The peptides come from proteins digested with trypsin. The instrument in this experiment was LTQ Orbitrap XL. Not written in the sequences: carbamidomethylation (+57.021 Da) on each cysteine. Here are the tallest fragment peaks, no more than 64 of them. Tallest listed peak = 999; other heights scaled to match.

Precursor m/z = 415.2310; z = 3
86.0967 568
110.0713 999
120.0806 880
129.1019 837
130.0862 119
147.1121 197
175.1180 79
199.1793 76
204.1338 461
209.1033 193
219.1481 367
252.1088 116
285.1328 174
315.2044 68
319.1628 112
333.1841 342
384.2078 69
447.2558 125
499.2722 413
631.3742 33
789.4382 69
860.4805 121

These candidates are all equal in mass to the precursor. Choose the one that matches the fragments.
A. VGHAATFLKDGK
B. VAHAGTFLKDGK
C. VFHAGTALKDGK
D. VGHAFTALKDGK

Option C: VFHAGTALKDGK.

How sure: near certain, 99%
Fragment assignments: 86.0967 L/I immonium, 110.0713 H immonium, 120.0806 F immonium, 129.1019 y1-H2O+, 130.0862 y1-NH3+, 147.1121 y1+, 204.1338 y2+, 209.1033 internal HA, 219.1481 a2+, 285.1328 internal FH, 319.1628 y3+, 333.1841 y10+++, 447.2558 y4+, 499.2722 y10++, 631.3742 y6+, 789.4382 y8+, 860.4805 y9+